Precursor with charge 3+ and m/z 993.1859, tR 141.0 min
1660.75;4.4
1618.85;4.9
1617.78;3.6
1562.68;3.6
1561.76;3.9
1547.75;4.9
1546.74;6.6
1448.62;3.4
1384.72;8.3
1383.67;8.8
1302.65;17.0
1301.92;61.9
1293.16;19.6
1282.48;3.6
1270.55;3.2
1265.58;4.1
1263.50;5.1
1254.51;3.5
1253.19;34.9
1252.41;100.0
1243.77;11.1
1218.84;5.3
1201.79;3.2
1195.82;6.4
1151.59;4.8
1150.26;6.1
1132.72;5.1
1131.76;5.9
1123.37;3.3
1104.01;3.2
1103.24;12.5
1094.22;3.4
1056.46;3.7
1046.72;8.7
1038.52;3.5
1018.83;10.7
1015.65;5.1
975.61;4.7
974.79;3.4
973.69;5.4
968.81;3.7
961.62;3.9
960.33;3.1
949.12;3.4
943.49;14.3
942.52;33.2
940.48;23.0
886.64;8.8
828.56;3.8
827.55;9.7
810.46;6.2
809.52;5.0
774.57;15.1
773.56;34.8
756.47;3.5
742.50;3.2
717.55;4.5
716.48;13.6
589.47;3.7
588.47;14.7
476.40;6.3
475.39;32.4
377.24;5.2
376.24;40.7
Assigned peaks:
376.24 → y1 +K[+229.1629]
475.39 → y2 +V
588.47 → y3 +L
716.48 → y4 +Q
773.56 → y5 +G
886.64 → y6 +I
1015.65 → y7 +E
1018.83 → y16²⁺
1282.48 → y21²⁺
827.55 → b8
942.52 → b9 +D
1270.55 → b12 +PC[+57.0215]A
1383.67 → b13 +L
1546.74 → b14 +Y
1617.78 → b15 +A
1046.72 → b19²⁺
1103.24 → b20²⁺ +I
1131.76 → b21²⁺ +G
1195.82 → b22²⁺ +Q
1252.41 → b23²⁺ +L
1301.92 → b24²⁺ +V
756.47 → y5-NH3
810.46 → b8-NH3
1094.22 → b20-H2O²⁺
377.24 → y1 isotope
476.40 → y2 isotope
589.47 → y3 isotope
717.55 → y4 isotope
774.57 → y5 isotope
828.56 → b8 isotope
943.49 → b9 isotope
1384.72 → b13 isotope
1547.75 → b14 isotope
Interpretation: TVTLQGNLDPC[+57.0215]ALYASEEEIGQLVK[+229.1629]
Confidence: 99%
Mods: carbamidomethylation on C11 and a TMT 6/10/11-plex tag on K25
Theoretical neutral mass: 2976.5317 Da
Precursor mass error: +1.4 ppm
Explained intensity: 70%
Backbone bonds with an ion: 14 of 24
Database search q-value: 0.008
From protein: Uroporphyrinogen decarboxylase (UROD, P06132)
Residues: 298-322
Protein's organism: Homo sapiens

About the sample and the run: The sample was sourced from Homo sapiens. Recorded for this sample: fraction: 18. The protease here was trypsin. Acquisition details: instrument Orbitrap Fusion Lumos, fragmentation CID. Fragments were measured at unit resolution, so match them within 0.5 m/z.